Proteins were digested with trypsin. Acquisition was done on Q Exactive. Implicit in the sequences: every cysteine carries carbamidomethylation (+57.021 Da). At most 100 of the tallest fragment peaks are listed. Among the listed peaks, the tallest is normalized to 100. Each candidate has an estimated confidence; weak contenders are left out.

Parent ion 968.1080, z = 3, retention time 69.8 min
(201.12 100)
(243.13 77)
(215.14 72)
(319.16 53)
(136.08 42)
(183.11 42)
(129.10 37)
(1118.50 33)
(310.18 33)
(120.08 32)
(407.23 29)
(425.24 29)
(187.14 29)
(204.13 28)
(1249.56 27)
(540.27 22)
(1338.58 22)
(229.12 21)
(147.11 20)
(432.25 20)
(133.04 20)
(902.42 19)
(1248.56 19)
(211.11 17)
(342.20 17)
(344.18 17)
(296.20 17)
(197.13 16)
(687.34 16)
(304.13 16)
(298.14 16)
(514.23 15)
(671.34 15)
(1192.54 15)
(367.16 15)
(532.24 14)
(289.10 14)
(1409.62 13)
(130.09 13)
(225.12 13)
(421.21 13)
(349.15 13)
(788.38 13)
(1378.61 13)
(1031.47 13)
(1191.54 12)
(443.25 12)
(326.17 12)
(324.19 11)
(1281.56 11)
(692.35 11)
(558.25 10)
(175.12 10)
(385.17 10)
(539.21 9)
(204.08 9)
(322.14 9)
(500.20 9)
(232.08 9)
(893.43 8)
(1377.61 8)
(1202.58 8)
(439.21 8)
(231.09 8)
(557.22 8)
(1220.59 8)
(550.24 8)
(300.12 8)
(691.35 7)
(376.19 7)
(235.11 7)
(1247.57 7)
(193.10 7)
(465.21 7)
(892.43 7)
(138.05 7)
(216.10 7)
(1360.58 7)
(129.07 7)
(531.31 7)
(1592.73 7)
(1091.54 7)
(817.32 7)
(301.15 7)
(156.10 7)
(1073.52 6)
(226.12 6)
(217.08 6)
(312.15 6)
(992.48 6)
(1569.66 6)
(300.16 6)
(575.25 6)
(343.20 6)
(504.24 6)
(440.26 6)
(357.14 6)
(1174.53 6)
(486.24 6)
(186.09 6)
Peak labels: y1 +K 147.11, y2 +Y 310.18, y4 +TE 540.27, y6 +TF 788.38, y7 +N 902.42, y8 +E 1031.47, y9 +S 1118.50, y10 +Y 1281.56, y11 +G 1338.58, y12 +A 1409.62, y13 +C 1569.66, b2 +EV 229.12, b5 +SSF 550.24, b10 1091.54, b11 +E 1220.59, b24++ 1378.61, y1-H2O 129.10, y1-NH3 130.09, y3-H2O 421.21, b2-H2O 211.11, b3-H2O 298.14, b4-H2O 385.17, b5-H2O 532.24, b10-H2O 1073.52, b11-H2O 1202.58, a2 201.12, internal CAG 289.10, internal DKG 301.15, internal SSF-H2O 304.13, internal SSF 322.14, internal FID 376.19, imm F 120.08, imm C(cam) 133.04, imm Y 136.08
Rank 1: EVSSFIDKGQELCAGYSENTFTEYK [high, 99%]
Mods: only the fixed ones | Formula: C127H188N30O46S | Matched intensity: 41% | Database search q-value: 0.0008 | Measured neutral mass: 2901.302 Da | Stretches of unproven order: E1-V2, S3-F5, I6-Q10, T20-F21, T22-E23